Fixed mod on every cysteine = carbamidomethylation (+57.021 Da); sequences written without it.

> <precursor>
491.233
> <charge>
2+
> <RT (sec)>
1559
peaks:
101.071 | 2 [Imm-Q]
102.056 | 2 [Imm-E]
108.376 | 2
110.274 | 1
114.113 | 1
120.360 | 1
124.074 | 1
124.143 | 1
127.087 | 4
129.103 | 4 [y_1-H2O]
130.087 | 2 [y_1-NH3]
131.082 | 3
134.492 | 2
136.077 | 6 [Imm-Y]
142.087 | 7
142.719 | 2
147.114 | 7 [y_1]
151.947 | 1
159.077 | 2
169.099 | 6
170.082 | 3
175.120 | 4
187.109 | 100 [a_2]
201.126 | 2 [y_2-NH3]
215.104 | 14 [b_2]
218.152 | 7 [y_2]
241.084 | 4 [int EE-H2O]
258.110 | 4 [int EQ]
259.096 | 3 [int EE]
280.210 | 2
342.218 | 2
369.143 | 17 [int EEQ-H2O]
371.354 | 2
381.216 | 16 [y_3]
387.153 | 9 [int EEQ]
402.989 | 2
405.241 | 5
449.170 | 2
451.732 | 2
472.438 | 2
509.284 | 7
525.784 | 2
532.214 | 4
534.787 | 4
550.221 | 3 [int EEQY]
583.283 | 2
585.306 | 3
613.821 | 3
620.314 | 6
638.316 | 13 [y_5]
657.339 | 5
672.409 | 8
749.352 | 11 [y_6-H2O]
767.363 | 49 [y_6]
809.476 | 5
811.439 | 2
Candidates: {"DVEEQYAK": "confident, 98%"}
Theoretical neutral mass: 980.4451 Da
Backbone bonds with an ion: 5 of 7
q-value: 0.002
Observed mass: 980.451 Da
Order not fixed by the main ion series: D1-V2, E4-Q5

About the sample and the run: Protease used: trypsin. The spectra come from Orbitrap Fusion Lumos, and fragmentation was by HCD.